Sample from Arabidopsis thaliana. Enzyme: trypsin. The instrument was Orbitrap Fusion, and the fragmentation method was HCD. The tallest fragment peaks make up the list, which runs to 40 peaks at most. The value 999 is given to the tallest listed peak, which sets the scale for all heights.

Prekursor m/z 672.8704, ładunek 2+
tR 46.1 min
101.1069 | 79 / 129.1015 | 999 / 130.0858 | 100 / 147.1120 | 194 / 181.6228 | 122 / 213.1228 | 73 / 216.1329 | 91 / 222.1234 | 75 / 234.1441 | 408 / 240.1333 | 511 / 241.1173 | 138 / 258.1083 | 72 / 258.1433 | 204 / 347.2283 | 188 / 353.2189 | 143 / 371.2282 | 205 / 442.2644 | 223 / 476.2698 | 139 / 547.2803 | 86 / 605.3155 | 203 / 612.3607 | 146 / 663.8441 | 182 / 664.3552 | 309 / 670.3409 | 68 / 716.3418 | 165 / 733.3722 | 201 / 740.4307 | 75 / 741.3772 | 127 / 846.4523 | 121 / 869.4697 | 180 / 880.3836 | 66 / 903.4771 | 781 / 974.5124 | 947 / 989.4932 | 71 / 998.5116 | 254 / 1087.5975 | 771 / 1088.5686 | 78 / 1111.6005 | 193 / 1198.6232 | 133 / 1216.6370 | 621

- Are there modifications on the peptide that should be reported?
  Negative.

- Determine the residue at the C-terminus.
  K, that is, lysine.

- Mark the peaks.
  {"y1": 147.1120, "y2": 234.1441, "y3": 347.2283, "y4": 476.2698, "y5": 605.3155, "y6": 733.3722, "y7": 846.4523, "y8": 903.4771, "y9": 974.5124, "y10": 1087.5975, "y11": 1216.6370, "b2": 258.1433, "b3": 371.2282, "b4": 442.2644, "b7": 740.4307, "b8": 869.4697, "b9": 998.5116, "b10": 1111.6005, "b11": 1198.6232, "y1-H2O": 129.1015, "y1-NH3": 130.0858, "y2-H2O": 216.1329, "y6-NH3": 716.3418, "b2-H2O": 240.1333, "b2-NH3": 241.1173, "b3-H2O": 353.2189, "a1": 101.1069, "precursor-NH3^2+": 664.3552, "int. QE": 258.1083}

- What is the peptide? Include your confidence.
  KELAGLQEELSK
Confidence in the match: 99%